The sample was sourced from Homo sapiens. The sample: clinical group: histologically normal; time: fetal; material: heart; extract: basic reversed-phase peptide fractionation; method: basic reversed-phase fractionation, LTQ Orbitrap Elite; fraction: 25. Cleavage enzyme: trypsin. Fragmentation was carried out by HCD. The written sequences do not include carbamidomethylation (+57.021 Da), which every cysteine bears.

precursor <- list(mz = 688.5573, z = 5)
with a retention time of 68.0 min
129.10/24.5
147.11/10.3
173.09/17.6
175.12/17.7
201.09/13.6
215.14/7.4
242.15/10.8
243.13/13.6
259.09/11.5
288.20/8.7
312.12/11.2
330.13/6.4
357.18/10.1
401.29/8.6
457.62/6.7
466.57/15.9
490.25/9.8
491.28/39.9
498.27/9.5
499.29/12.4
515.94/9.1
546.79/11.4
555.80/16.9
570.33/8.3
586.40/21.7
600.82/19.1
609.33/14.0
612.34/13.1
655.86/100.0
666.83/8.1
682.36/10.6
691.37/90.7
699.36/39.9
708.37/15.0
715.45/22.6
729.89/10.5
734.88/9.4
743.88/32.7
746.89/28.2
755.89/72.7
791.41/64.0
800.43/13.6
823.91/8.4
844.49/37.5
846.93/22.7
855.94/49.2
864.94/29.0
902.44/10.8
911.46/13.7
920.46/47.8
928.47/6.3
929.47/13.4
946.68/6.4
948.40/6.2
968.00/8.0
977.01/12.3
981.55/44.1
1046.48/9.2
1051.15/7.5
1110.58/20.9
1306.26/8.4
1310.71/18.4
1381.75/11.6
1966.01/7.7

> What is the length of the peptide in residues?
Peptide length = 30 residues.

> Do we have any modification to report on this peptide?
No reportable modification.

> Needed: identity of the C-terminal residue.
Arginine, written R.

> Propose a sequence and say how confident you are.
1. KQLEAEKMELQSALEEAEASLEHEEGKILR [almost certain]

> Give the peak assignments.
173.09: EA-CO internal
175.12: y1
201.09: EA internal
215.14: LE-CO internal
242.15: QL internal
243.13: LE internal
259.09: EE internal
288.20: y2
312.12: EAE-H2O internal
330.13: EAE internal
401.29: y3
491.28: y8++
499.29: b4
546.79: y9-H2O++
555.80: y9++
570.33: b5
586.40: y5
600.82: b10++
612.34: y10++
655.86: y11++
691.37: y12++
699.36: b6
708.37: b12++
715.45: y6
734.88: b13-H2O++
743.88: b13++
746.89: y13-H2O++
755.89: y13++
791.41: y14++
800.43: b14++
844.49: y7
846.93: y15-H2O++
855.94: y15++
864.94: b15++
911.46: y16-H2O++
920.46: y16++
929.47: b16++
968.00: y17-H2O++
977.01: y17++
981.55: y8
1110.58: y9
1310.71: y11
1381.75: y12

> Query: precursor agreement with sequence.
The error is +4.4 ppm relative to the theoretical m/z of 688.5542.

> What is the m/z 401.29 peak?
The peak at m/z 401.29 is the ion y3, which here means the last 3 residues (ILR), charge 1+.

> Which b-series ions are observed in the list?
b4, b5, b6, b10, b12, b13, b14, b15 and b16.